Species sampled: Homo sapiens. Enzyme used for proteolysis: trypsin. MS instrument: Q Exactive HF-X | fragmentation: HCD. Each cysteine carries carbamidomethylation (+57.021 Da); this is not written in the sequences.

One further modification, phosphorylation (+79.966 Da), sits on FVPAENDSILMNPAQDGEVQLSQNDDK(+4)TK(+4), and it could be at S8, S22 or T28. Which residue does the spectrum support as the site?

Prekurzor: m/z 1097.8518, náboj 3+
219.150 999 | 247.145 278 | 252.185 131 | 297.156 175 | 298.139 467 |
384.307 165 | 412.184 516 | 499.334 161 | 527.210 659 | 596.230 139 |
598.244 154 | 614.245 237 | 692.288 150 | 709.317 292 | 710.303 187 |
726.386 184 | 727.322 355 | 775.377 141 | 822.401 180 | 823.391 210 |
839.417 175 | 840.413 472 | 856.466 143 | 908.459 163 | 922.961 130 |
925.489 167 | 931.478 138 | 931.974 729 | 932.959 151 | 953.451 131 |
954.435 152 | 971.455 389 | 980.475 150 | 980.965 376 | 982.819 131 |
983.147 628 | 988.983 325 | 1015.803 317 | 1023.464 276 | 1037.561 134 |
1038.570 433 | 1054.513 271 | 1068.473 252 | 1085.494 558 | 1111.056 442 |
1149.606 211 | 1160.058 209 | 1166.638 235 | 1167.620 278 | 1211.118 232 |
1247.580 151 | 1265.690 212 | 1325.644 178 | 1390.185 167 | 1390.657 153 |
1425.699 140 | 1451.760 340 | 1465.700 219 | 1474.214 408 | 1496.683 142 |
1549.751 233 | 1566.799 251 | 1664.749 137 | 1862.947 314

Judged by y3 at 384.307, y4 at 499.334 and y7 at 856.466, the fit is to S22 and not to T28. Take y17 2+ at 980.965, y8 at 1023.464 and y13 at 1549.751: this evidence fits S22 and not S8. The peptide is FVPAENDSILMNPAQDGEVQLS(ph)QNDDK(+4)TK(+4), with the modification on S22.

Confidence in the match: high, 99%
Annotated peaks:
252.185  y2
384.307  y3
499.334  y4
856.466  y7
1023.464  y8
1549.751  y13
775.377  y13 2+
1664.749  y14
980.965  y17 2+
1160.058  y20 2+
1015.803  y27 3+
247.145  b2
925.489  y8-H3PO4
1038.570  y9-H3PO4
1166.638  y10-H3PO4
1247.580  y10-NH3
1265.690  y11-H3PO4
1451.760  y13-H3PO4
726.386  y13-H3PO4 2+
1566.799  y14-H3PO4
1862.947  y17-H3PO4
931.974  y17-H3PO4 2+
988.983  y18-H3PO4 2+
1054.513  y19-H3PO4 2+
1111.056  y20-H3PO4 2+
1211.118  y22-H3PO4 2+
1325.644  y24-H3PO4 2+
1390.185  y25-H3PO4 2+
1425.699  y26-H3PO4 2+
1474.214  y27-H3PO4 2+
219.150  a2
297.156  int(PAQ)
298.139  int(PAE)
412.184  int(PAEN)
527.210  int(PAEND)
614.245  int(PAENDS)